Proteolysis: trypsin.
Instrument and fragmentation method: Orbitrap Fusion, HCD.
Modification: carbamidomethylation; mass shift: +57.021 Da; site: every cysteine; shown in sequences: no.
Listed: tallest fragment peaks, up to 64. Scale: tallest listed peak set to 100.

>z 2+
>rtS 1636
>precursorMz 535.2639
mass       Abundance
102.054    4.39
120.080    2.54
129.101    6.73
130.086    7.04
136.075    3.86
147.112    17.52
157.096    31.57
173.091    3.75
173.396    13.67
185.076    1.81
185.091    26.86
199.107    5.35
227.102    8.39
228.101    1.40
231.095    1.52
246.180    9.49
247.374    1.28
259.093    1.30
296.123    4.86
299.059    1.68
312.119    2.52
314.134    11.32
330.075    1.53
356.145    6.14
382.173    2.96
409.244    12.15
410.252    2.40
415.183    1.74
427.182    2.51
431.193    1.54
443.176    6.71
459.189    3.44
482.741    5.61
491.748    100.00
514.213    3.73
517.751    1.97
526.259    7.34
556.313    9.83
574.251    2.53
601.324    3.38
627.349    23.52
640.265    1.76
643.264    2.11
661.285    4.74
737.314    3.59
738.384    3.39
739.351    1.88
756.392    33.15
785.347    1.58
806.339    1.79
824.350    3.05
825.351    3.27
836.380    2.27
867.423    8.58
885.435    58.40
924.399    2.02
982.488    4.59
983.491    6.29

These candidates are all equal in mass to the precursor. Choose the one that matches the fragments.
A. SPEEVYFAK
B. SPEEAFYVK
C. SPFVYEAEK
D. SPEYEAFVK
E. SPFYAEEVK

B

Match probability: 99%
Annotated peaks: Imm-E at 102.054, Imm-F at 120.080, y1-H2O at 129.101, y1-NH3 at 130.086, Imm-Y at 136.075, y1 at 147.112, a2 at 157.096, b2 at 185.091, PE-CO internal at 199.107, PE internal at 227.102, y2 at 246.180, EE internal at 259.093, b3-H2O at 296.123, b3 at 314.134, PEE internal at 356.145, AFY internal at 382.173, y3 at 409.244, a4 at 415.183, PEEA internal at 427.182, b4 at 443.176, y8-H2O++ at 482.741, y8++ at 491.748, b5 at 514.213, parent-H2O++ at 526.259, y4 at 556.313, PEEAF internal at 574.251, y5 at 627.349, b6-H2O at 643.264, b6 at 661.285, PEEAFY internal at 737.314, y6-H2O at 738.384, y6 at 756.392, b7-H2O at 806.339, b7 at 824.350, y7-H2O at 867.423, y7 at 885.435, y8 at 982.488